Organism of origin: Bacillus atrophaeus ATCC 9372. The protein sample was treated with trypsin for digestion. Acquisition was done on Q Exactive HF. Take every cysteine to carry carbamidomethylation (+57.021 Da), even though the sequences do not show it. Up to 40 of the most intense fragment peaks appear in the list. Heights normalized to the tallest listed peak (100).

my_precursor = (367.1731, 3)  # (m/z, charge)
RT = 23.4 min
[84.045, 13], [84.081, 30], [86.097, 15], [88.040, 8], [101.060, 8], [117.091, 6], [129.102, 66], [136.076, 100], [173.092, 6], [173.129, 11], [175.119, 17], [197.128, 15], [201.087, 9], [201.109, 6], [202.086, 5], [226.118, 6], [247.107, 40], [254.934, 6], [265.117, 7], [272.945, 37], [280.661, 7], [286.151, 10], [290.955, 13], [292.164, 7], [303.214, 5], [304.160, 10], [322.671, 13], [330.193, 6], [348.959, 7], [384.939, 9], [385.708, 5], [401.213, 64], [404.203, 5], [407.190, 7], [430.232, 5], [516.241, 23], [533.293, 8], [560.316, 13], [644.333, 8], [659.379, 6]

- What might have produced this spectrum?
  EYYKDPER - 99%

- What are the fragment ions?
  y1 = 175.119, y2 = 304.160, y3 = 401.213, y3++ = 201.109, y4 = 516.241, y5 = 644.333, y5++ = 322.671, y6++ = 404.203, y2-H2O = 286.151, a2 = 265.117, YK internal = 292.164, YKD internal = 407.190, imm. E-H2O = 84.045, imm. K-NH3 = 84.081, imm. D = 88.040, imm. Y = 136.076

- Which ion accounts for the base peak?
  The identity of the m/z 136.076 peak is imm. Y: the immonium ion of tyrosine.

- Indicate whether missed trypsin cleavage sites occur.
  Missed sites: 1, after K4.

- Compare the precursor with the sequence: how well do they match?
  The theoretical m/z is 367.1733, which gives an error of -0.7 ppm.

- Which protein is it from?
  Acyl-coenzyme A synthetase (BATR1942_12515, A0ABM5LZX6), residues 380 to 387.